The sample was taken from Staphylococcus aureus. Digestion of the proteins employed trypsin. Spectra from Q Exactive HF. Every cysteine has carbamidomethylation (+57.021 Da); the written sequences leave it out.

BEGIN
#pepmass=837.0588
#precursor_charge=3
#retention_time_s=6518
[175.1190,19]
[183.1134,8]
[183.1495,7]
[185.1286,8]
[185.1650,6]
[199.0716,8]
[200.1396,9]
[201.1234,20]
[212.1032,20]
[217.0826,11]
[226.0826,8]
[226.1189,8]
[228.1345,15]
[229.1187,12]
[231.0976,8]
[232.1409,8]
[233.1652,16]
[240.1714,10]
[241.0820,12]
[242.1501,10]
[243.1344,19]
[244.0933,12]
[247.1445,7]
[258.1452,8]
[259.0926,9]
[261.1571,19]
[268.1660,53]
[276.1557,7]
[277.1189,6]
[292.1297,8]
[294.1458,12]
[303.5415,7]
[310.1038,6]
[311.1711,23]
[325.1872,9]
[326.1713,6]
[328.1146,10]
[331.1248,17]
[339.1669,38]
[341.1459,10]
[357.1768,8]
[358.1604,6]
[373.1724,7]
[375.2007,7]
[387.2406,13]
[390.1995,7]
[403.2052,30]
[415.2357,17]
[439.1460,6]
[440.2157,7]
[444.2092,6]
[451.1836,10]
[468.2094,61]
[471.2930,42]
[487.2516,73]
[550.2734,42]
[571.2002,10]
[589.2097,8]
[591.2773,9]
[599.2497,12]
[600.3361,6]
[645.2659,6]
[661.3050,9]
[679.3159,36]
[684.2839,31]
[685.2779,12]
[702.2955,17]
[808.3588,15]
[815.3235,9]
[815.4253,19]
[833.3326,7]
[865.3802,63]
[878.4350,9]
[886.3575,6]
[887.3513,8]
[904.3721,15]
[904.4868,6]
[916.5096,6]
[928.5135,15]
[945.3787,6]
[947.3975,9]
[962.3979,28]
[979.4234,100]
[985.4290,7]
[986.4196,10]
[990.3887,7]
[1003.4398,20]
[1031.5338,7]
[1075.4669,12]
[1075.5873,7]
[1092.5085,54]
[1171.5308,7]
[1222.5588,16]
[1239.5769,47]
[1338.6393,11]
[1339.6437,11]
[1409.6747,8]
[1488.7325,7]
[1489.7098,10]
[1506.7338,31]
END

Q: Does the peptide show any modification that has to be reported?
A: None to report.

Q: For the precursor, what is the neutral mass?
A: Computed: 2508.155 Da. Method: (m/z − 1.00728) × 3.

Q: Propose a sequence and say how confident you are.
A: EESENIMAVPAVFLNGEEFGNGR (99%)

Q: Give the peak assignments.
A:
- y1, 175.1190
- y2, 232.1409
- y4, 403.2052
- y5, 550.2734
- y6, 679.3159
- y7, 808.3588
- y8, 865.3802
- y9, 979.4234
- y10, 1092.5085
- y11, 1239.5769
- y12, 1338.6393
- y13, 1409.6747
- y14, 1506.7338
- b2, 259.0926
- b5, 589.2097
- b6, 702.2955
- b7, 833.3326
- b8, 904.3721
- b9, 1003.4398
- b11, 1171.5308
- y6-H2O, 661.3050
- y9-NH3, 962.3979
- y11-NH3, 1222.5588
- y14-H2O, 1488.7325
- y14-NH3, 1489.7098
- b2-H2O, 241.0820
- b3-H2O, 328.1146
- b5-H2O, 571.2002
- b6-H2O, 684.2839
- b7-H2O, 815.3235
- b8-H2O, 886.3575
- b8-NH3, 887.3513
- b9-H2O, 985.4290
- b9-NH3, 986.4196
- a2, 231.0976
- internal ES-H2O, 199.0716
- internal NI-CO, 200.1396
- internal ES, 217.0826
- internal EN-H2O, 226.0826
- internal NI, 228.1345
- internal EN, 244.0933
- internal VF, 247.1445
- internal AVP, 268.1660
- internal EF, 277.1189
- internal SEN, 331.1248
- internal ENI-H2O, 339.1669
- internal ENI, 357.1768
- internal FLN, 375.2007
- internal IMAV, 415.2357
- internal SENI, 444.2092
- y12 isotope, 1339.6437
Likely also present: DIYQALQQLIPNEK [z=2] - b2 229.1187, y2 276.1557, y3 390.1995, y4 487.2516, b5 591.2773, y5 600.3361